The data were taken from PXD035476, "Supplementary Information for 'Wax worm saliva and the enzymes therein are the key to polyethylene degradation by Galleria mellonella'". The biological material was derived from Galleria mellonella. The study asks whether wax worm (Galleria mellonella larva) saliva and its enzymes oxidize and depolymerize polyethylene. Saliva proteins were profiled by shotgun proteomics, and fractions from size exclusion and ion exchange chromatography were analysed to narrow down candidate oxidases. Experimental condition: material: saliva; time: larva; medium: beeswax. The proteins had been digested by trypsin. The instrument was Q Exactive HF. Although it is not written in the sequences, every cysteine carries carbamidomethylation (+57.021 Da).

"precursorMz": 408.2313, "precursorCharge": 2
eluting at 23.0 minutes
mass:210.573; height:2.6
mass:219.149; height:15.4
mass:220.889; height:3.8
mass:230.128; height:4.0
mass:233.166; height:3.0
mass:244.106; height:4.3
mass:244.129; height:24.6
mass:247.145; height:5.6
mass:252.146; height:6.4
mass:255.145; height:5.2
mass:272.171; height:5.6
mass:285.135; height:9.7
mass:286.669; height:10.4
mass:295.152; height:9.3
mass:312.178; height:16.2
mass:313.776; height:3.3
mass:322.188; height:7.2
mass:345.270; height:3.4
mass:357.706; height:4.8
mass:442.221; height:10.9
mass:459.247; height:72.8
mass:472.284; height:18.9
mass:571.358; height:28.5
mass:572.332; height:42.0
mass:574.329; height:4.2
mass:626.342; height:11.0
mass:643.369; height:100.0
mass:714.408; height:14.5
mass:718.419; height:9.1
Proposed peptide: TAAIFHR [0.99]
Calculated monoisotopic mass: 814.4450 Da
Precursor mass error: +3.8 ppm
Matched intensity: 73%
Observed mass: 814.448 Da
Order taken from the database: H6-R7
Identified fragments:
| m/z | ion |
|---|---|
| 643.369 | y5 |
| 459.247 | y3 |
| 572.332 | y4 |
| 244.129 | b3 |
| 312.178 | y2 |
| 714.408 | y6 |
| 626.342 | y5-NH3 |
| 442.221 | y3-NH3 |
| 286.669 | y4²⁺ |
| 285.135 | int. FH |
| 295.152 | y2-NH3 |
| 322.188 | y5²⁺ |
| 357.706 | y6²⁺ |